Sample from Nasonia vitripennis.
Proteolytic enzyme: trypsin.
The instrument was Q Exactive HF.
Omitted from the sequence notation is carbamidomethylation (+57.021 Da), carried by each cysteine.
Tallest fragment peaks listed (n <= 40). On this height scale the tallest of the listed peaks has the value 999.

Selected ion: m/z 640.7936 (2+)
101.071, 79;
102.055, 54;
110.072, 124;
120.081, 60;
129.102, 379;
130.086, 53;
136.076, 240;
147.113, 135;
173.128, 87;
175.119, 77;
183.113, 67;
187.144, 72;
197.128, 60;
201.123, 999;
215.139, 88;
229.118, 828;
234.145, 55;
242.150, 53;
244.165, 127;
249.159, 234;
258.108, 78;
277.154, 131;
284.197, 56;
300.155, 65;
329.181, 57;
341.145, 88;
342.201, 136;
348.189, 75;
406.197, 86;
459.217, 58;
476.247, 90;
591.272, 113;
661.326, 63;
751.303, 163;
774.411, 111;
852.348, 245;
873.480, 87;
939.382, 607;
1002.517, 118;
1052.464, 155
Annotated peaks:
imm. Q 101.071
y(1)-H2O 129.102
y(1)-NH3 130.086
y(1) 147.113
a(2) 201.123
b(2) 229.118
y(2) 234.145
b(3) 342.201
y(3) 348.189
y(4)-NH3 459.217
y(4) 476.247
y(5) 591.272
y(6) 751.303
y(7) 852.348
y(8) 939.382
y(9) 1052.464
Peptide matches:
- DLLSTCDQNSK [firm, 99%]
Modifications: only the fixed ones
Calculated mass: 1279.5714 Da
Mass error: +0.9 ppm
Share of listed intensity explained: 65%
Bonds covered: 9 of 10
Precursor neutral mass: 1279.573 Da
Residues whose order the peaks leave open: D1-L2